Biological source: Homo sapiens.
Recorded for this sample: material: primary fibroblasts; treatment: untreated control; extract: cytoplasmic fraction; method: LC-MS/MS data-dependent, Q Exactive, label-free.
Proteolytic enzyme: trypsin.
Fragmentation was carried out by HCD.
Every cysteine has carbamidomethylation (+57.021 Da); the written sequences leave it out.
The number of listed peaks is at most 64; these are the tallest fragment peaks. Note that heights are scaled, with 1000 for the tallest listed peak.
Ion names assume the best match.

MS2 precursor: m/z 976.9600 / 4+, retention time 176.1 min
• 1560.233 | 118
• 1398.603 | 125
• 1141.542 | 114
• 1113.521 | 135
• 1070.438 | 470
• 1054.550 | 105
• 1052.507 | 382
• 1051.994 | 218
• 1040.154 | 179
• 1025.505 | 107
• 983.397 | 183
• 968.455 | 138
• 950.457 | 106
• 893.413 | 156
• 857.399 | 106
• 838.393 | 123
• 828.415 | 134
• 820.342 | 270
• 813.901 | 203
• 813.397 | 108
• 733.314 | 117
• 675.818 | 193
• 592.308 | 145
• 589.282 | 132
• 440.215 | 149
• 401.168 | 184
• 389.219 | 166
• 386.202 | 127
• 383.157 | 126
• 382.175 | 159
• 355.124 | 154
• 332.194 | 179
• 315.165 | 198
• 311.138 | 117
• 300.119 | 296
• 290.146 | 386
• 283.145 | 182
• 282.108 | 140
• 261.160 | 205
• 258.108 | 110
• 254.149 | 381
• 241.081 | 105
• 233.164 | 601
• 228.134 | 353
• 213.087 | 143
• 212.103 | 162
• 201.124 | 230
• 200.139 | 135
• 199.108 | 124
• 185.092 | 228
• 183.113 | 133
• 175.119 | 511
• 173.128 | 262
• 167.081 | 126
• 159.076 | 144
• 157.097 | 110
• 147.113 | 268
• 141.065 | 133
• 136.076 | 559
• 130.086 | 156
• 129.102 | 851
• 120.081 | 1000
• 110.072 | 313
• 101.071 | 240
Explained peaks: immonium Q = 101.071; immonium H = 110.072; immonium F = 120.081; immonium Y = 136.076; b2-H2O = 141.065; b2 = 159.076; y1 = 175.119; b3-H2O = 254.149; internal PSD-H2O = 282.108; y2 = 290.146; internal PSD = 300.119; internal SLN = 315.165; b4 = 386.202; internal PSDT = 401.168; y6 = 733.314; y7 = 820.342; y8 = 983.397; y27+++ = 1040.154; y9 = 1070.438; y12 = 1398.603
Best candidate: ASLNPSDTPPSVVNEDFLHDLKETNISYSQEADDR as its M+1 isotope
Confidence in the match: favoured, 70%
Other possibilities: ASLNPSDTPPSVVN(+0.98)EDFLHDLKETNISYSQEADDR - outside chance, 10%; ASLNPSDTPPSVVNEDFLHDLKETN(+0.98)ISYSQEADDR - outside chance, 5%
Protein match: Alkyldihydroxyacetonephosphate synthase, peroxisomal (AGPS, O00116)
Position in protein: 148-182
Species: Homo sapiens
Measured neutral mass: 3903.811 Da (M+1 peak)